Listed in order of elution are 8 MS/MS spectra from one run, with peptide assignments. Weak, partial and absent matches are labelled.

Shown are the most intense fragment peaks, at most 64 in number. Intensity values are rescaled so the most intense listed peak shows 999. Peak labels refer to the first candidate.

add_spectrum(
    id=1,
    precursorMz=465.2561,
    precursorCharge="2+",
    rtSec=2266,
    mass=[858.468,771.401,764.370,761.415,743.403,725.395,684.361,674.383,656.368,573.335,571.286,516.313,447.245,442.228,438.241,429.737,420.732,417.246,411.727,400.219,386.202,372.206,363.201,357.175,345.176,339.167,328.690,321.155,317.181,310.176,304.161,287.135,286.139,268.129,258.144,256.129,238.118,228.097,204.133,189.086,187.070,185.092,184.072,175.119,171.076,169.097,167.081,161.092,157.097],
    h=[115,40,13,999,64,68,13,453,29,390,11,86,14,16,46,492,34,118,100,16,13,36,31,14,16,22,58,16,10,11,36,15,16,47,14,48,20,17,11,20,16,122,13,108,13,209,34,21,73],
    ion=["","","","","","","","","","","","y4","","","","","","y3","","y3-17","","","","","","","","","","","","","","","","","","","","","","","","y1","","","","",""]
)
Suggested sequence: LEGNVEIR
Conf.: very low
Runners-up: LENGVEIR (very low)

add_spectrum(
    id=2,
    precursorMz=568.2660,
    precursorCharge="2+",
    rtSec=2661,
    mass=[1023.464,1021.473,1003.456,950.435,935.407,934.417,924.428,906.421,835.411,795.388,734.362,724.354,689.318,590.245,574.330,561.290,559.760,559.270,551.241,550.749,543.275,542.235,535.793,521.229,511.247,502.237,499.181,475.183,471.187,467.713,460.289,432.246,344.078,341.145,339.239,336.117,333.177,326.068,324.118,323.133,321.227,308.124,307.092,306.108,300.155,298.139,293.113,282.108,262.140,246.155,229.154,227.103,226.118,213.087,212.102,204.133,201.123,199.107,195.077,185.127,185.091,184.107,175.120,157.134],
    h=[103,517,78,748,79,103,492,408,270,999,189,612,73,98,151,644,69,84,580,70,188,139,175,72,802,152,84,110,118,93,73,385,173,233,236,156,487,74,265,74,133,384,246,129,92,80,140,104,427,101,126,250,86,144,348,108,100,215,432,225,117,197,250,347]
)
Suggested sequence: no confident match
Part of the spectrum fits: IADTC[Carbamidomethyl]NTLAR (2+, m/z 567.78): y1 175.120, b2 185.127, y2 246.155, b3 300.155, y4 460.289, y5 574.330, y6 734.362, y7 835.411, y8 950.435, y9 1021.473

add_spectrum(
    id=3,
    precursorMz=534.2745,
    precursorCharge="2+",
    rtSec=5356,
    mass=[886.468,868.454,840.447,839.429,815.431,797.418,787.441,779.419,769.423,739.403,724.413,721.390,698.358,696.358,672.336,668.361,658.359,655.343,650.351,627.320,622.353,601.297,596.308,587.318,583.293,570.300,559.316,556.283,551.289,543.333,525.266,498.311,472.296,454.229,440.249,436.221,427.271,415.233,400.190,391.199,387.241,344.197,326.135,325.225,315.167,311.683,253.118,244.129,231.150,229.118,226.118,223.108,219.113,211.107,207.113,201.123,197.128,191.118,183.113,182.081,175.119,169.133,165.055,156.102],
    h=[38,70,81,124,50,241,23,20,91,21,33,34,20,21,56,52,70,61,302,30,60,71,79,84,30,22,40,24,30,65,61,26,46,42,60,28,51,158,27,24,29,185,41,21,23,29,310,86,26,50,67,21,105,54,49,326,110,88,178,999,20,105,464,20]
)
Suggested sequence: unidentified

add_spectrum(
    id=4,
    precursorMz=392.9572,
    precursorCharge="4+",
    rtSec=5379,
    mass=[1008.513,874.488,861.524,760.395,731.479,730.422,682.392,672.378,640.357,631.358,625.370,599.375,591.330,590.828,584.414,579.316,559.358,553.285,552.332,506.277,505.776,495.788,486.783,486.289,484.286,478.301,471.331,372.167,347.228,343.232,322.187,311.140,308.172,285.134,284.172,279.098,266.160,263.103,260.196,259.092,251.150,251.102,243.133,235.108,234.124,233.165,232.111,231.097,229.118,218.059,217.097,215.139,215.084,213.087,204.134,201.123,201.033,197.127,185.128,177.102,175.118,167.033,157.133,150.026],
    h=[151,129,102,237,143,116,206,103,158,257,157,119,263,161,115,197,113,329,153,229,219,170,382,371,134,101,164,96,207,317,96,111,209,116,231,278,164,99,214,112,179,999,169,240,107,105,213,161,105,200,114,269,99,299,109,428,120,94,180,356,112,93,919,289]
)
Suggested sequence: no confident match

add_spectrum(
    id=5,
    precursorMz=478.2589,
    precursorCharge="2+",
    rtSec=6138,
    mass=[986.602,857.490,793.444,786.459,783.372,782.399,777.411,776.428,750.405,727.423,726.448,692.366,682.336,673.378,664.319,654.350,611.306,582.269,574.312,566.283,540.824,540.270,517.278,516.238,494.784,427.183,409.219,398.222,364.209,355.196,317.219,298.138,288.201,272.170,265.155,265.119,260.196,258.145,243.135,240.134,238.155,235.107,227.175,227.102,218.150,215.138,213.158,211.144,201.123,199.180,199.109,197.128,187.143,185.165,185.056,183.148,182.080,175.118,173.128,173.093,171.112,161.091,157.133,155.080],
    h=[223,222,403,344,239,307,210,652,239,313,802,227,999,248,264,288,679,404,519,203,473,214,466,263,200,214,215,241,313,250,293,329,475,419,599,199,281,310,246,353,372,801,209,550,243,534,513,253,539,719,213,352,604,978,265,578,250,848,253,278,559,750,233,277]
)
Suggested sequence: no reliable match

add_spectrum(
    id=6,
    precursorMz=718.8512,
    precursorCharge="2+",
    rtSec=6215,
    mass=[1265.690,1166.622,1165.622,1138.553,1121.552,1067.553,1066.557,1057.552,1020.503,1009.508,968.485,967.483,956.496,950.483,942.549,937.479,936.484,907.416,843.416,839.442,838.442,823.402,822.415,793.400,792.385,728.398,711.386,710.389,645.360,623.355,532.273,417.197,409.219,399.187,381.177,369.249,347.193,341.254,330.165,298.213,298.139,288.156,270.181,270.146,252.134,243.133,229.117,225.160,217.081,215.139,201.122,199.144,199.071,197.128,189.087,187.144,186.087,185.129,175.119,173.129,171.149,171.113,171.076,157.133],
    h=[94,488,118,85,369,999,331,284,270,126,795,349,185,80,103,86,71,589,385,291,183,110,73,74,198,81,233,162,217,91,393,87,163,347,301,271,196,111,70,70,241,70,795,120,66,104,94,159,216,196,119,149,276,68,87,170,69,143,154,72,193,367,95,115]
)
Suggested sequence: unknown
Part of the spectrum fits: GIVVVEQSTIAYR (2+, m/z 717.90): b2 171.113, y1 175.119, b3 270.181, b4 369.249, y3 409.219, y5 623.355, y7 838.442, y8 967.483, y9 1066.557, y10 1165.622

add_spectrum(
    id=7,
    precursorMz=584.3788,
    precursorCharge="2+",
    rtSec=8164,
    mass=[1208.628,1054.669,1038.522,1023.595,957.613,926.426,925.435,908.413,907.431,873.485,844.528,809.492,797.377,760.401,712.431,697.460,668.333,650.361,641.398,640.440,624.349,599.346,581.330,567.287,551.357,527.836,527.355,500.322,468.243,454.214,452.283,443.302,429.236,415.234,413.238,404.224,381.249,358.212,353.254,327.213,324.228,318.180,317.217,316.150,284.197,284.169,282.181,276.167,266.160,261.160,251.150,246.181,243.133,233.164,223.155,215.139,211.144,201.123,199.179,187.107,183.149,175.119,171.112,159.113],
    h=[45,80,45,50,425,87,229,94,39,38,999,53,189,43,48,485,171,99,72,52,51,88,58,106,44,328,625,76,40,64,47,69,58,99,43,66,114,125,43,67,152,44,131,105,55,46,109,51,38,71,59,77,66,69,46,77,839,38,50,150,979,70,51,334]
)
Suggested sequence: no peptide assigned

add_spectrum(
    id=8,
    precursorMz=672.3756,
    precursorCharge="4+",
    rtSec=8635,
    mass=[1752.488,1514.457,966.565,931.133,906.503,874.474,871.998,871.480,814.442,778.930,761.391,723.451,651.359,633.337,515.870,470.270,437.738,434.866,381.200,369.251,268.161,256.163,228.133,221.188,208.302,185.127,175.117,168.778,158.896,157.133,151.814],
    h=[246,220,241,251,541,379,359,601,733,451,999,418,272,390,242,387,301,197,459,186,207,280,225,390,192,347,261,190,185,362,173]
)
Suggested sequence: no confident match

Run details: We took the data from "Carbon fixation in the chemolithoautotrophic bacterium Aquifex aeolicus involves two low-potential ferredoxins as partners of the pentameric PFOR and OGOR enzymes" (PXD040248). Sample from Aquifex aeolicus. Experimental condition: strain: VF5; material: cells; medium: SME mineral medium with thiosulfate under H2/CO2; time: late exponential phase; extract: total protein extract (5% SDS), S-Trap digestion. The peptides come from proteins digested with trypsin. Precursors were fragmented using HCD; instrument: Q Exactive.